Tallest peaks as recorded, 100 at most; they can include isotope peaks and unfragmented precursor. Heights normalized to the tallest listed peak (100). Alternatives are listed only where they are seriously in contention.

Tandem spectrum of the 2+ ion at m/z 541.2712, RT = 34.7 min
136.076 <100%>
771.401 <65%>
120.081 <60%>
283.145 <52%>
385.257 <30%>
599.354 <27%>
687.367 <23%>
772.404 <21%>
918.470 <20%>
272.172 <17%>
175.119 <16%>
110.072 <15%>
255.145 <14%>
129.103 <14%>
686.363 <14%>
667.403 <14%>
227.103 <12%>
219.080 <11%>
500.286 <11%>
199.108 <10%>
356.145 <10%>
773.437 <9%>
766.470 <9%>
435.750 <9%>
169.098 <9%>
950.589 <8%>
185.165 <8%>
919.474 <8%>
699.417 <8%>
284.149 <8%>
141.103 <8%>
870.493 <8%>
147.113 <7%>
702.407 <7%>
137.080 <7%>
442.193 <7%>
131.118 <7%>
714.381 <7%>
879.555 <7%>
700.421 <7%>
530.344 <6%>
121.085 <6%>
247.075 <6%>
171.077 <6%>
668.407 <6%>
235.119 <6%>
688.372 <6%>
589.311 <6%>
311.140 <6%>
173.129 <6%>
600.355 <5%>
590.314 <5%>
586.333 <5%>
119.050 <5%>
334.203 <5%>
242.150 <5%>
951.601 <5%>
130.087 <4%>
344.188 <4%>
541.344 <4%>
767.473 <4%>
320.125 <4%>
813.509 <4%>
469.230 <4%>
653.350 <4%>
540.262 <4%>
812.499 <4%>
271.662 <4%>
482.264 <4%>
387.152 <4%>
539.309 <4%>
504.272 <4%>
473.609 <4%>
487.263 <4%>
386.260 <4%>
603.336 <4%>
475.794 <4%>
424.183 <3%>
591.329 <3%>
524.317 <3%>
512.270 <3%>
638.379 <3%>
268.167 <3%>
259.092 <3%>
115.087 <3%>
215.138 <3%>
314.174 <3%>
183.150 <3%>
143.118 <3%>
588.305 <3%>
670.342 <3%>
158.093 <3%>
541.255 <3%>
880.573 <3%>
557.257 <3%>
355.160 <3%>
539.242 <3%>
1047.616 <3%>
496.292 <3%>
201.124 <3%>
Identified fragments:
y1 +R: 175.12
y2 +P: 272.17
y3 +I: 385.26
y4 +D: 500.29
y5 +V: 599.35
y6 +D: 714.38
y7 +G: 771.40
y8 +F: 918.47
b2 +YF: 311.14
y1-17: 158.09
y2-17: 255.15
a2: 283.15
int FGD: 320.13
int GDVD: 387.15
immonium F: 120.08
immonium Y: 136.08
immonium F isotope: 121.09
immonium Y isotope: 137.08
a2 isotope: 284.15
y3 isotope: 386.26
y5 isotope: 600.36
y7 isotope: 772.40
y8 isotope: 919.47
Top candidate: YFGDVDIPR - secure, 99%
Mods: none | Molecular formula: C50H72N12O15 | Calculated monoisotopic mass: 1080.5240 Da | Error: +3.5 ppm | Intensity explained: 52% | Backbone bonds with an ion: 8 of 8 | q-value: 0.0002 | Protein: DEP domain-containing protein 7 (DEPDC7, Q96QD5) | Protein positions: 84-92 | Protein's organism: Homo sapiens | Observed mass: 1080.528 Da | Order not fixed by the main ion series: none
Further peaks fit a co-eluting peptide: LQMEAPHIIVGTPGR/3 at m/z 540.30, with b2 242.15, y5 487.26, y6 586.33, y7 699.42, y8 812.50

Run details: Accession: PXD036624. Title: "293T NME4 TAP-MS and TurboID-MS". This one is from Homo sapiens. Sample conditions: strain: HEK293T; material: cells; treatment: bait: NME4. Digestion enzyme: trypsin. The instrument in this experiment was Q Exactive HF; ions were fragmented by HCD.